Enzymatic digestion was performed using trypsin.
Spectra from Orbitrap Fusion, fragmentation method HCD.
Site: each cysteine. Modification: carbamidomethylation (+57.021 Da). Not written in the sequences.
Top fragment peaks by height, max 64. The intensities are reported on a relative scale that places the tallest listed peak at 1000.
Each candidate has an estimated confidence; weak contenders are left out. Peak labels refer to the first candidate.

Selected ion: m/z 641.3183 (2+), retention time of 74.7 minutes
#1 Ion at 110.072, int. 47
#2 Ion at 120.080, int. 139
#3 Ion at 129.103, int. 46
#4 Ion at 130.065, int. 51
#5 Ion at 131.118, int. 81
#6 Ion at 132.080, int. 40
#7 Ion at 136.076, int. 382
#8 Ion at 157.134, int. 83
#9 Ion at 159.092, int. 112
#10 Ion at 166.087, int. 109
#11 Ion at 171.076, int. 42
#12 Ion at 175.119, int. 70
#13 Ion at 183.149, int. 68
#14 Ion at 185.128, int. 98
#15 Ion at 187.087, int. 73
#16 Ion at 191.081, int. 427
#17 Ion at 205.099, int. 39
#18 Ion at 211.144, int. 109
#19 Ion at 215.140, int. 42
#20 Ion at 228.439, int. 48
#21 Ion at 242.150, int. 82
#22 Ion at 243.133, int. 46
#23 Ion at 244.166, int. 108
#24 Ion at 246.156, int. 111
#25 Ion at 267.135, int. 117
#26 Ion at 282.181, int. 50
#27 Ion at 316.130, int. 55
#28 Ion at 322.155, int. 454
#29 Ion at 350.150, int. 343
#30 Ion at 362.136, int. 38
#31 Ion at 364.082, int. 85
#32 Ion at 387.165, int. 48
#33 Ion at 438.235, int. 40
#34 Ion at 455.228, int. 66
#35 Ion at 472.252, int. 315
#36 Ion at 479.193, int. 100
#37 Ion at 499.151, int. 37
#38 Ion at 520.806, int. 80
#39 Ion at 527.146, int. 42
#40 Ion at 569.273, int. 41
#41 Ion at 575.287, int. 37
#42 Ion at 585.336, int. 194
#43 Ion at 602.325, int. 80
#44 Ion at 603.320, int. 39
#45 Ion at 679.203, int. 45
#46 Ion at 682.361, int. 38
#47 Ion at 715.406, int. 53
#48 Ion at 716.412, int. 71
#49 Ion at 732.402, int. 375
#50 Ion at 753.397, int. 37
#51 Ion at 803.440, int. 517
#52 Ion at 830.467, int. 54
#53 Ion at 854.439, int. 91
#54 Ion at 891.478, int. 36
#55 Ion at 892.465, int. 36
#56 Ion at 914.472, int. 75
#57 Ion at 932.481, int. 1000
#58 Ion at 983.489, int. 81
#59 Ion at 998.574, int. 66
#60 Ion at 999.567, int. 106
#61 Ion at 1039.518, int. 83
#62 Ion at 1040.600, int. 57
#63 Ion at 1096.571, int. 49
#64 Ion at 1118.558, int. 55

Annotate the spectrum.
175.12	y1
246.16	y2
472.25	y4
585.34	y5
732.40	y6
803.44	y7
932.48	y8
1118.56	y9
350.15	b2
479.19	b3
455.23	y4-17
914.47	y8-18
322.16	a2
183.15	internal LP-28
211.14	internal LP
316.13	internal WE
387.17	internal WEA
120.08	immonium F
136.08	immonium Y
159.09	immonium W

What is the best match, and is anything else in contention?
YWEAFLPEAR - confident

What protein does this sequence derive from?
Sorting nexin-1 (Snx1, Q99N27), residues 510 to 519.